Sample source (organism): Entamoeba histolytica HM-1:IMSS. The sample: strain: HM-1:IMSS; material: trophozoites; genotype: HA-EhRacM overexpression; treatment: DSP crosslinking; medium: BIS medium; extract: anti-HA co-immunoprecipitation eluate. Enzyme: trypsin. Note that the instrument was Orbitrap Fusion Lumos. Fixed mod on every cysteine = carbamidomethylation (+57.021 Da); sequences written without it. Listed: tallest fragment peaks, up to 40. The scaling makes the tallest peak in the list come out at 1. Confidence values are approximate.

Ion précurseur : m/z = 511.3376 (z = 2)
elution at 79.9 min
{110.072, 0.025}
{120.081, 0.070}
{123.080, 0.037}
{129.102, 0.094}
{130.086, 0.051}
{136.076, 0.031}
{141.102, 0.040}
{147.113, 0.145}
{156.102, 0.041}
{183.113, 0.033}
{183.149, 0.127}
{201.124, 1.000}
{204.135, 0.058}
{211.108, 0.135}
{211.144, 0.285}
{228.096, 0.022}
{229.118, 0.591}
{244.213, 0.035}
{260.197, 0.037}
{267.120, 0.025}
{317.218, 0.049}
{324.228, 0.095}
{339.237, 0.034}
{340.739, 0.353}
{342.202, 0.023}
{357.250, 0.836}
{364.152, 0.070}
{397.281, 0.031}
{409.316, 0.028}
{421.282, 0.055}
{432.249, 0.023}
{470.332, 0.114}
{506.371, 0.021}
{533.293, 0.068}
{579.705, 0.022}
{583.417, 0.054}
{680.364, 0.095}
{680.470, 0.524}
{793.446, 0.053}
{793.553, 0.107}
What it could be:
1) DILPIIPLK (99%)
Elemental formula: C50H88N10O12; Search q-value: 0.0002; From protein: Histidine ammonia-lyase (EHI_036510, C4M8F4); Protein positions: 116-124; Organism: Entamoeba histolytica; Measured neutral mass: 1020.661 Da; Order taken from the database: D1-I2
Interpreted peaks: y(1)-H2O = 129.102, y(1)-NH3 = 130.086, y(1) = 147.113, int(LP-CO) = 183.149, a(2) = 201.124, b(2)-H2O = 211.108, int(LP) = 211.144, b(2) = 229.118, y(2) = 260.197, int(ILP) = 324.228, y(3)-H2O = 339.237, y(6)++ = 340.739, b(3) = 342.202, y(3) = 357.250, y(7)++ = 397.281, int(PIIP) = 421.282, y(4) = 470.332, y(5) = 583.417, y(6) = 680.470, y(7) = 793.553